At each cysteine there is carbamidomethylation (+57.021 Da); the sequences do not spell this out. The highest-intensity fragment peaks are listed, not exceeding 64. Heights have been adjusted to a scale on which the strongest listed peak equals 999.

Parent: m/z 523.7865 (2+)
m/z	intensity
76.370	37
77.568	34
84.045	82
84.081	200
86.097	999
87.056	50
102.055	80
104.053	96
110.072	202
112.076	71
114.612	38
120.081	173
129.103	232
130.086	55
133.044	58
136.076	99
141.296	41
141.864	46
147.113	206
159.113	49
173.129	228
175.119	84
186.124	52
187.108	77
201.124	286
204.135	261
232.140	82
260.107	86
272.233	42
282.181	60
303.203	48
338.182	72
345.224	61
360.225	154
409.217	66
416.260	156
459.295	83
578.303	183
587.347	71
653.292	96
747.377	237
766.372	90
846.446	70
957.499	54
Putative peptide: LSVCQVGVGK, 99%
Elemental formula: C44H79N13O14S; Theoretical neutral mass: 1045.5590 Da; Precursor error: -0.5 ppm; Explained intensity: 64%; Cleavages seen: 8 of 9; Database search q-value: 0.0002; Protein match: Phenylalanine--tRNA ligase beta subunit (pheT, A0AB37UZB2); Location: 61-70; Protein's organism: Helicobacter pylori
Fragment assignments:
- imm L/I, 86.097
- b2, 201.124
- y2, 204.135
- y7, 747.377
- y1-H2O, 129.103
- a2, 173.129
- y1, 147.113
- imm K-NH3, 84.081
- y4, 360.225
- internal-VC, 260.107
- y5, 459.295
- imm Q-NH3, 84.045
- y2-NH3, 187.108
- y6, 587.347
- y8, 846.446
- b3-H2O, 282.181
- imm C(cam), 133.044
- y1-NH3, 130.086
- y2-H2O, 186.124
- y3, 303.203

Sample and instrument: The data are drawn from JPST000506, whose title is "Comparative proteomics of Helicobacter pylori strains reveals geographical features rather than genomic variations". Recorded for this sample: organism: Helicobacter pylori. For digestion, trypsin was used.